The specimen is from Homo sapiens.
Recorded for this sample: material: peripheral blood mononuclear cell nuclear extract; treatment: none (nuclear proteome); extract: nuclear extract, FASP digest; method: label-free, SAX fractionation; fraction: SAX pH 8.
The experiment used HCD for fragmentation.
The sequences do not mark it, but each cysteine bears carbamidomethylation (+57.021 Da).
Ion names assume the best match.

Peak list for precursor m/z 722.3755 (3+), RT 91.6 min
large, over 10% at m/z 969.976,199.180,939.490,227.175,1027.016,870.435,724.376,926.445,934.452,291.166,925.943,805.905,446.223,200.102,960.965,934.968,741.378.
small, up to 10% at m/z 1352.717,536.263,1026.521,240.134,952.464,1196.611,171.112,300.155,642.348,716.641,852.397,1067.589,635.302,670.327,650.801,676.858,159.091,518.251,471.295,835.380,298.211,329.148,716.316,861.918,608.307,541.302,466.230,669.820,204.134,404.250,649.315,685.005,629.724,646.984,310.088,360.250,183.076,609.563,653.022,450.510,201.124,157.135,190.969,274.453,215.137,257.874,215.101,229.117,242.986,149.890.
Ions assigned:
- 204.134: y2
- 291.166: y3
- 404.250: y4
- 541.302: y5
- 642.348: y6
- 939.490: y9
- 1067.589: y10
- 1196.611: y11
- 1352.717: y13
- 676.858: y13^2
- 741.378: y14^2
- 805.905: y15^2
- 934.452: y17^2
- 969.976: y18^2
- 646.984: y18^3
- 1026.521: y19^2
- 227.175: b2
- 298.211: b3
- 870.435: b8
- 861.918: y16-17^2
- 925.943: y17-17^2
- 960.965: y18-18^2
- 852.397: b8-18
- 952.464: b9-17
- 199.180: a2
- 200.102: int AQ
- 201.124: int LS
- 229.117: int VE
- 329.148: int AQE
- 926.445: y17-17^2 isotope
Candidate peptides:
- ILAQEEEGVEKPAETHLSGK 99%
Calculated mass: 2164.1012 Da
Mass error: +1.6 ppm
Cleavages seen: 15 of 19
Protein match: DDRGK domain-containing protein 1 (DDRGK1, Q96HY6)
Organism: Homo sapiens